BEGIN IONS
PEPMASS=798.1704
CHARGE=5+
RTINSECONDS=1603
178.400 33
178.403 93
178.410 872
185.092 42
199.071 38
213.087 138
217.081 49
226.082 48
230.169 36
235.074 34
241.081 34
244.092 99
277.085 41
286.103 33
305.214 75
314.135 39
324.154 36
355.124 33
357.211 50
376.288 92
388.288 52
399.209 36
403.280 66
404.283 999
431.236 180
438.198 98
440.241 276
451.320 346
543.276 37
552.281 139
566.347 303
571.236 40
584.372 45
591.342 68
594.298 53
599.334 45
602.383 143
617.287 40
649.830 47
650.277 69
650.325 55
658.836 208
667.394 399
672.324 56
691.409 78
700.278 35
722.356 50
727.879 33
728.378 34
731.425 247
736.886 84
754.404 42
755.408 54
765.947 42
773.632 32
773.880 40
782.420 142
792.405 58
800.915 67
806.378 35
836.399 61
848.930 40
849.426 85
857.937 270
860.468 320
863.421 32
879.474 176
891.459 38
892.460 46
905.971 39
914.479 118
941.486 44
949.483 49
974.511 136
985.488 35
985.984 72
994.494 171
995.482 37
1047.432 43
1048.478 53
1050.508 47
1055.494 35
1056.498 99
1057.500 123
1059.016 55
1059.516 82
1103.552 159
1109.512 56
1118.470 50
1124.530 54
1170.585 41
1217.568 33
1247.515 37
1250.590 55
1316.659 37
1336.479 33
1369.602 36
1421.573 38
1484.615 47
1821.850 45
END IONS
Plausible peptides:
* [TMTpro]-VPTEENEM[Oxidation]SSEADMEC[Carbamidomethyl]LNQRPPENPDTDK[TMTpro] (confidence 99%)
Modifications: a TMTpro tag on the N-terminus, oxidation on M8, carbamidomethylation on C16 and a TMTpro tag on K29; Mass error: +1.1 ppm; Share of listed intensity explained: 68%; Bond coverage: 21 of 28; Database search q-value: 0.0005; Organism: Homo sapiens
Peak annotations: 185.092 -> internal PD-CO, 199.071 -> internal SE-H2O, 213.087 -> internal PD, 217.081 -> internal SE, 226.082 -> internal EN-H2O, 235.074 -> internal M[Oxidation]S, 244.092 -> internal EN, 277.085 -> internal EM[Oxidation], 305.214 -> cleaved tag, 314.135 -> internal PDT, 324.154 -> internal PPE, 376.288 -> a_1, 399.209 -> internal NQR, 404.283 -> b_1, 431.236 -> y_5-H2O 2+, 438.198 -> internal PPEN, 440.241 -> y_5 2+, 451.320 -> y_1, 566.347 -> y_2, 571.236 -> internal PTEEN, 584.372 -> b_3-H2O, 602.383 -> b_3, 649.830 -> y_9-H2O 2+, 650.277 -> internal PPENPD, 650.325 -> y_9-NH3 2+, 658.836 -> y_9 2+, 667.394 -> y_3, 700.278 -> internal PTEENE, 727.879 -> y_10-H2O 2+, 728.378 -> y_10-NH3 2+, 731.425 -> b_4, 736.886 -> y_10 2+, 782.420 -> y_4, 792.405 -> y_11-NH3 2+, 800.915 -> y_11 2+, 848.930 -> y_12-H2O 2+, 849.426 -> y_12-NH3 2+, 857.937 -> y_12 2+, 860.468 -> b_5, 879.474 -> y_5, 905.971 -> y_13-NH3 2+, 914.479 -> y_13 2+, 974.511 -> b_6, 985.488 -> y_14-H2O 2+, 985.984 -> y_14-NH3 2+, 994.494 -> y_14 2+, 1050.508 -> y_15-NH3 2+, 1059.016 -> y_15 2+, 1059.516 -> y_15 2+ 13C, 1103.552 -> b_7, 1124.530 -> y_16 2+, 1217.568 -> y_18 2+, 1250.590 -> b_8, 1316.659 -> y_9

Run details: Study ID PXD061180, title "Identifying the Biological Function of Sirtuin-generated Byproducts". The biological material was derived from Homo sapiens. The sample: strain: HCT116; material: cell lysate; extract: soluble fraction after 48-58 °C heat gradient; multiplexed treatments: water control, O-acetyl-ADP-ribose, ADP-ribose, nicotinamide, NAD, AMP (1 mM each). Digestion enzyme: trypsin. Recorded with HCD fragmentation (instrument: Orbitrap Fusion Lumos).